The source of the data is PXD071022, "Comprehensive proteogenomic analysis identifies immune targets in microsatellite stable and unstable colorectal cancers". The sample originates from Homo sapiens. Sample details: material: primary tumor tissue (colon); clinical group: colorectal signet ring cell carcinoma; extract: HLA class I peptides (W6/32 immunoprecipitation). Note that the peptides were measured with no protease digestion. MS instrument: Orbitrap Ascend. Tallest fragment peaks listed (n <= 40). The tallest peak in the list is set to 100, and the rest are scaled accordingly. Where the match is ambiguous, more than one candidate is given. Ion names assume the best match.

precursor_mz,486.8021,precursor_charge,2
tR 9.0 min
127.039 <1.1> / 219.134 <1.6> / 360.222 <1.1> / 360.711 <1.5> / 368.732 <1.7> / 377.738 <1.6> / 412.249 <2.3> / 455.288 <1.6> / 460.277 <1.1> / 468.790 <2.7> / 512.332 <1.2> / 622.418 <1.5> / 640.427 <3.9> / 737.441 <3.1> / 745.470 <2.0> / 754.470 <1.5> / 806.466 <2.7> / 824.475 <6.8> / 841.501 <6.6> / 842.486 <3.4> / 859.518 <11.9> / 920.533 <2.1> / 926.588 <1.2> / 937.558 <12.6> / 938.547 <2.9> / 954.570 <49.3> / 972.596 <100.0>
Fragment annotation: 972.596 (p); 824.475 (b7-NH3); 841.501 (b7); 640.427 (b5); 737.441 (b6-NH3); 412.249 (b7-H2O 2+); 745.470 (y6); 368.732 (b6-H2O 2+); 377.738 (b6 2+); 219.134 (y2); 754.470 (b6); 622.418 (b5-H2O); 512.332 (b4)
Suggested sequence: QVRKKNSL (90%)
Formula: C41H77N15O12; Monoisotopic mass: 971.5876 Da; Mass error: +2.1 ppm; Share of listed intensity explained: 58%; Protein match: Suppressor of SWI4 1 homolog (PPAN, Q9NQ55); Protein positions: 63-70; Neutral mass: 971.590 Da